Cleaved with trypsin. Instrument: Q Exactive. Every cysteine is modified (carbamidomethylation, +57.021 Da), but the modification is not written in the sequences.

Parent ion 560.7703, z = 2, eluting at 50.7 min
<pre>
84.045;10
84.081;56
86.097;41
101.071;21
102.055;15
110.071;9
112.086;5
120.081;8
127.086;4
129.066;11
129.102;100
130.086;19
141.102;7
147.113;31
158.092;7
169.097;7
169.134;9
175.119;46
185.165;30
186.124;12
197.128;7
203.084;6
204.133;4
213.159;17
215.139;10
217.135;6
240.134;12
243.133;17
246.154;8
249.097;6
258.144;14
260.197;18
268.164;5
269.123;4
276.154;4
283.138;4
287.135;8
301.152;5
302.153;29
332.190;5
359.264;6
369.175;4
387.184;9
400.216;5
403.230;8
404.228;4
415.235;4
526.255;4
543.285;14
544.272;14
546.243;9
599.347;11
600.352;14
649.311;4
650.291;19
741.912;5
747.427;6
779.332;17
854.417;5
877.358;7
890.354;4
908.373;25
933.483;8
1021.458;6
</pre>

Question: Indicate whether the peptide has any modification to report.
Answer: None to report.

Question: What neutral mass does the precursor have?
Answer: The value is 1119.526 Da, the product of (m/z − 1.00728) and 2.

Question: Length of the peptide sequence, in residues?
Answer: 10 amino acid residues.

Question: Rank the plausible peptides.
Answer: VLEEGSMEAR - secure, 99%

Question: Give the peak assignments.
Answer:
175.119	y1
246.154	y2
650.291	y6
779.332	y7
908.373	y8
1021.458	y9
213.159	b2
158.092	y1-NH3
890.354	y8-H2O
185.165	a2
84.045	E-H2O immonium
86.097	L/I immonium
102.055	E immonium
112.086	R-NH3 immonium
Looks chimeric with: GKDAFPVAGQK [z=2] - y1 147.113, b2 186.124, b3 301.152, y3 332.190, y4 403.230, y6 599.347